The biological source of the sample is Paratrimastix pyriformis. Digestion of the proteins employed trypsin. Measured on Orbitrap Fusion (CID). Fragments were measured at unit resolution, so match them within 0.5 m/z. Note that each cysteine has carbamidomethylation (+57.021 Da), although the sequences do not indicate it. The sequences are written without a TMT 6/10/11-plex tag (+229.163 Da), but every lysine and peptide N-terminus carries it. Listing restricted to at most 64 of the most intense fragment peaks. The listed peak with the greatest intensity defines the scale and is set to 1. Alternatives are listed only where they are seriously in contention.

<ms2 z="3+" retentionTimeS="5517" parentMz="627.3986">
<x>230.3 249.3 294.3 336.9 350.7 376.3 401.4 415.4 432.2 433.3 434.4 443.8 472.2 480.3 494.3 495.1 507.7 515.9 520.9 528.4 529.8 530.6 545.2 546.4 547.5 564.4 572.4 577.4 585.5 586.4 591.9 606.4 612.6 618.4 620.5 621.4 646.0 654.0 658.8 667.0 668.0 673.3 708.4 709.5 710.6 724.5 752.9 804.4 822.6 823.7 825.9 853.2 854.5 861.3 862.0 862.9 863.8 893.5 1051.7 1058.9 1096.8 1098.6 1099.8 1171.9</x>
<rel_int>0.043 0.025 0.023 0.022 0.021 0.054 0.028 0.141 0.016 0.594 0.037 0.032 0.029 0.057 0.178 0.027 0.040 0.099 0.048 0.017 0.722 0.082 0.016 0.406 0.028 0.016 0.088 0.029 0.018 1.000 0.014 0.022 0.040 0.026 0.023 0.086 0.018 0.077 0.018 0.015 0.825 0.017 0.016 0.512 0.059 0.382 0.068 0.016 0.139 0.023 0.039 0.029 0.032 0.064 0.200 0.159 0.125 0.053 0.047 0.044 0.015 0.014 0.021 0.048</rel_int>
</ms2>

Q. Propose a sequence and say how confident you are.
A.
  KIEGTAIYLGK | confident

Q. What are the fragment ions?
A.
376.3	y1
433.3	y2
546.4	y3
709.5	y4
822.6	y5
893.5	y6
1051.7	y8
294.3	b1^2+
443.8	b4^2+
494.3	b5^2+
529.8	b6^2+
1171.9	b7
586.4	b7^2+
668.0	b8^2+
724.5	b9^2+
752.9	b10^2+
520.9	b6-18^2+
577.4	b7-18^2+
415.4	b3^2+ or y2-18
621.4	parent-18^3+
434.4	y2 13C
547.5	y3 13C
710.6	y4 13C
823.7	y5 13C

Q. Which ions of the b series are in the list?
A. b1, b4, b5, b6, b7, b8, b9 and b10.

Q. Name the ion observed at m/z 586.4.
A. The peak at m/z 586.4 is the ion b7^2+, which here means the first 7 residues (KIEGTAI), charge 2+.

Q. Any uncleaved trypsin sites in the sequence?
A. Yes, 1: after K1.